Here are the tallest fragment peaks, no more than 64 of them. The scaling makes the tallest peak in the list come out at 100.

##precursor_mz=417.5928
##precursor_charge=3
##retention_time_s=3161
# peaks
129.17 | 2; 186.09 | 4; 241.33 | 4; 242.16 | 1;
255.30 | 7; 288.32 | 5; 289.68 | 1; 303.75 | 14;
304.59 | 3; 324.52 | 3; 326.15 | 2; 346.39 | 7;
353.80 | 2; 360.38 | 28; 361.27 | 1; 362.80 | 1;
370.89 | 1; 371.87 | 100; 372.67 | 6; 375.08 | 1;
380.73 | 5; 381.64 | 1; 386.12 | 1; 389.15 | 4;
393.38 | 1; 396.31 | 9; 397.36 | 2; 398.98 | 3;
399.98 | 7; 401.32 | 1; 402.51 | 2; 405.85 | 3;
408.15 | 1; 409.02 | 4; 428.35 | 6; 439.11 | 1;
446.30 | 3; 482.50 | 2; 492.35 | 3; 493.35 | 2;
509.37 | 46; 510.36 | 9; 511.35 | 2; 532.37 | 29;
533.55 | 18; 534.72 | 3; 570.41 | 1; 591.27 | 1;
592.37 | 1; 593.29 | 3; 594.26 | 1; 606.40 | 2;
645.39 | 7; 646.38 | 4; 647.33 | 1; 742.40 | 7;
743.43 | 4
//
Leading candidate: GKPLLPLDELR (0.99)
Modified residues: none; Monoisotopic mass: 1249.7394 Da; Error: +13.7 ppm; Share of listed intensity explained: 71%; Bond coverage: 6 of 10; Precursor neutral mass: 1249.757 Da
Marked peaks:
186.09,b2
288.32,y2
303.75,b6^2+
360.38,b7^2+
371.87,y6^2+
396.31,b4
397.36,b4 isotope
428.35,y7^2+
492.35,b5-NH3
493.35,b5-NH3 isotope
509.37,b5
510.36,b5 isotope
532.37,y4
645.39,y5
646.38,y5 isotope
742.40,y6
743.43,y6 isotope

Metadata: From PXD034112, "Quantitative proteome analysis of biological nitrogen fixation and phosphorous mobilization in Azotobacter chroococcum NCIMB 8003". Digestion enzyme: trypsin. The mass spectrometer used was Orbitrap Fusion, with CID as the fragmentation method. Fragment tolerance: 0.5 m/z.